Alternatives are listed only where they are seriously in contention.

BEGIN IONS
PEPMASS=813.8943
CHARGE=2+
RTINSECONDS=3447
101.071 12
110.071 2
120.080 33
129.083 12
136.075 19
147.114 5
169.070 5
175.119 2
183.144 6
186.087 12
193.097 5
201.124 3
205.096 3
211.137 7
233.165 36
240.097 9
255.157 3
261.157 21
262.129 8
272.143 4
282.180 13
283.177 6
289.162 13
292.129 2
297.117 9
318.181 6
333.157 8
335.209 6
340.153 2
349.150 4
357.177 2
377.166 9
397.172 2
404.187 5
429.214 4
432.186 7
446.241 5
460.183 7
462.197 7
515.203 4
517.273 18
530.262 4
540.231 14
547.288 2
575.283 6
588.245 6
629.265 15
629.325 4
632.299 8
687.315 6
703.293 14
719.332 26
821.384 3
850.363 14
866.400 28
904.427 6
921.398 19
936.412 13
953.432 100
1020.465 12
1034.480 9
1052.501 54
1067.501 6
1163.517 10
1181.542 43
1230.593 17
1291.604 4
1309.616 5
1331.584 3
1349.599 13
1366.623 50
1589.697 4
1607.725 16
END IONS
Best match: LFGQEVSFSDIDRN
Posterior probability: 99%
Could also be: none
Calculated mass: 1625.7686 Da; Precursor mass error: +3.4 ppm; Cleavages seen: 11 of 13; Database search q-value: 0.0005; Neutral mass: 1625.774 Da
Labelled peaks:
- 289.162: y2+ +RN
- 404.187: y3+ +D
- 517.273: y4+ +I
- 632.299: y5+ +D
- 719.332: y6+ +S
- 866.400: y7+ +F
- 953.432: y8+ +S
- 1052.501: y9+ +V
- 1181.542: y10+ +E
- 1366.623: y12+ +GQ
- 261.157: b2+ +LF
- 318.181: b3+ +G
- 446.241: b4+ +Q
- 575.283: b5+ +E
- 936.412: y8-NH3+
- 1034.480: y9-H2O+
- 1349.599: y12-NH3+
- 429.214: b4-NH3+
- 233.165: a2+
- 547.288: a5+
- 186.087: internal GQ
- 205.096: internal FG
- 333.157: internal FGQ
- 357.177: internal QEV
- 462.197: internal FGQE
- 101.071: imm Q
- 120.080: imm F

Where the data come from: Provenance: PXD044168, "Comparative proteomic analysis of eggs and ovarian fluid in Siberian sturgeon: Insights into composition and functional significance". Species: Acipenser baerii. Comparative proteomic study of eggs and ovarian fluid collected from the same five hormonally stimulated Siberian sturgeon females in the spawning season. The aim was to characterise the protein composition of both materials and identify differentially abundant proteins and their functions. Enzyme used for proteolysis: trypsin. Instrument of acquisition: Orbitrap Exploris 480.